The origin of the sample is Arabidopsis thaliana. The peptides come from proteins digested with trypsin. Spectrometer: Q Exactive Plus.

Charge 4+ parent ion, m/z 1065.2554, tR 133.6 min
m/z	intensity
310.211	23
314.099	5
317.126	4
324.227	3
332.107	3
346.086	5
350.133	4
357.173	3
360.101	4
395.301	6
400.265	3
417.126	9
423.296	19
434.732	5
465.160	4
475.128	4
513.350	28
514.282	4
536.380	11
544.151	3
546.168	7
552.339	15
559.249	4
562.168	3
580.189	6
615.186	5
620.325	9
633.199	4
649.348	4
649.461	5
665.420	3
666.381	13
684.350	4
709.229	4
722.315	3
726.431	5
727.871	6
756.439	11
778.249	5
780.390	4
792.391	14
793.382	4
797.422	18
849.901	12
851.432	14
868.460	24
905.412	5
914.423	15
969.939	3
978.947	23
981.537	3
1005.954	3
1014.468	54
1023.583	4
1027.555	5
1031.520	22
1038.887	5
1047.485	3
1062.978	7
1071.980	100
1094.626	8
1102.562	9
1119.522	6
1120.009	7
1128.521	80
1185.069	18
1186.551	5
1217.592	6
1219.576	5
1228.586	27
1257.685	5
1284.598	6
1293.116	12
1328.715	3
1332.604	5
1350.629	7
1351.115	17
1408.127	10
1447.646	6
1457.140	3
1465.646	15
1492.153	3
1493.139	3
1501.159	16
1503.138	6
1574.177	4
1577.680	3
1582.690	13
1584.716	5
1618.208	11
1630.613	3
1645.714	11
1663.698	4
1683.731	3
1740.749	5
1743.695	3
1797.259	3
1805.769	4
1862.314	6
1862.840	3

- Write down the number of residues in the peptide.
  The peptide has 37 residues.

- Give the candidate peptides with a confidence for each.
    LIPVLLENMAYADDDESLLDAEEDESQPDRDQDLKPR [99%]

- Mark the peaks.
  {"internal IPV": 310.21, "internal DES-H2O": 314.10, "internal NMA": 317.13, "b3": 324.23, "internal DES": 332.11, "internal DDD": 346.09, "internal YAD": 350.13, "internal DDE": 360.10, "a4": 395.30, "y3": 400.27, "internal ADDD": 417.13, "b4": 423.30, "internal YADD": 465.16, "internal DDDE": 475.13, "y4": 513.35, "y8^2": 514.28, "b5": 536.38, "internal PVLLE": 552.34, "y10^2": 620.33, "b6": 649.46, "internal PVLLEN": 666.38, "y11^2": 684.35, "y12^2": 727.87, "y6": 756.44, "y13^2": 792.39, "y14^2": 849.90, "y15-H2O^2": 905.41, "y15^2": 914.42, "y16-H2O^2": 969.94, "y16^2": 978.95, "y17-NH3^2": 1005.95, "y17^2": 1014.47, "b9": 1023.58, "y8": 1027.56, "y18-H2O^2": 1062.98, "y18^2": 1071.98, "b10": 1094.63, "y19-H2O^2": 1119.52, "y19-NH3^2": 1120.01, "y19^2": 1128.52, "y20^2": 1185.07, "y21-H2O^2": 1219.58, "y21^2": 1228.59, "b11": 1257.69, "y22-NH3^2": 1284.60, "y22^2": 1293.12, "b12": 1328.72, "y23^2": 1350.63, "y24^2": 1408.13, "y25-NH3^2": 1457.14, "y25^2": 1465.65, "y26-H2O^2": 1492.15, "y26^2": 1501.16, "y27-NH3^2": 1574.18, "y27^2": 1582.69, "y28^2": 1618.21, "y29^2": 1683.73, "y30^2": 1740.75}